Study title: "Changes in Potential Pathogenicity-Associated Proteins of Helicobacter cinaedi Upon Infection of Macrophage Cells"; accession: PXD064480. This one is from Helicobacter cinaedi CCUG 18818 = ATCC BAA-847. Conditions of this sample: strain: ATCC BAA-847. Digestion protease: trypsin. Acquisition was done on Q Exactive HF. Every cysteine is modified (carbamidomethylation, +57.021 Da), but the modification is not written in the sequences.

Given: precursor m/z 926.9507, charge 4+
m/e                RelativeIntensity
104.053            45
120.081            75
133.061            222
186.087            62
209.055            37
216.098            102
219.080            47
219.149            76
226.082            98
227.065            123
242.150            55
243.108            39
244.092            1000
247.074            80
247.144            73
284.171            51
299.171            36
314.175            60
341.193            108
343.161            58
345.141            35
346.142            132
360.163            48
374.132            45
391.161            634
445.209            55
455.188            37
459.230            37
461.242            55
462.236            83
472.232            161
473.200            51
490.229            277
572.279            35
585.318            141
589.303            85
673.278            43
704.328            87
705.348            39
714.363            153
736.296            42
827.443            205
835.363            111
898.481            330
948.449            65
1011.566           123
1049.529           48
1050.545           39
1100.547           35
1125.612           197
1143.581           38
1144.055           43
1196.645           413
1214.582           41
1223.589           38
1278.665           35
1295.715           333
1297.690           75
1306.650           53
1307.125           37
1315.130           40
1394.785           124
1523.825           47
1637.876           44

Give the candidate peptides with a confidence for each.
DQFVVDMIQGGAGTSTNMNTNEVVANLALEIMGHK
ID confidence: 99%

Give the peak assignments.
- immonium M, 104.053
- immonium F, 120.081
- int. QG, 186.087
- a(2), 216.098
- int. DM-CO, 219.080
- int. FV-CO, 219.149
- b(2)-H2O, 226.082
- b(2)-NH3, 227.065
- int. IQ, 242.150
- int. QGG, 243.108
- b(2), 244.092
- int. DM, 247.074
- int. FV, 247.144
- y(2), 284.171
- int. IQG, 299.171
- y(3), 341.193
- int. NEV, 343.161
- int. TNE, 345.141
- int. VDM, 346.142
- b(3)-NH3, 374.132
- b(3), 391.161
- int. VVDM, 445.209
- int. VDMI, 459.230
- int. FVVD, 461.242
- a(4), 462.236
- y(4), 472.232
- b(4)-NH3, 473.200
- b(4), 490.229
- y(5), 585.318
- b(5), 589.303
- b(6), 704.328
- y(6), 714.363
- y(7), 827.443
- b(7), 835.363
- y(8), 898.481
- b(8), 948.449
- y(9), 1011.566
- y(19) 2+, 1049.529
- y(10), 1125.612
- y(11), 1196.645
- y(12), 1295.715
- y(26) 2+, 1315.130
- y(13), 1394.785
- y(14), 1523.825
- y(15), 1637.876

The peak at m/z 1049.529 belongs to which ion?
You are looking at y(19) 2+ at m/z 1049.529, which corresponds to the last 19 residues (NMNTNEVVANLALEIMGHK), charge 2+.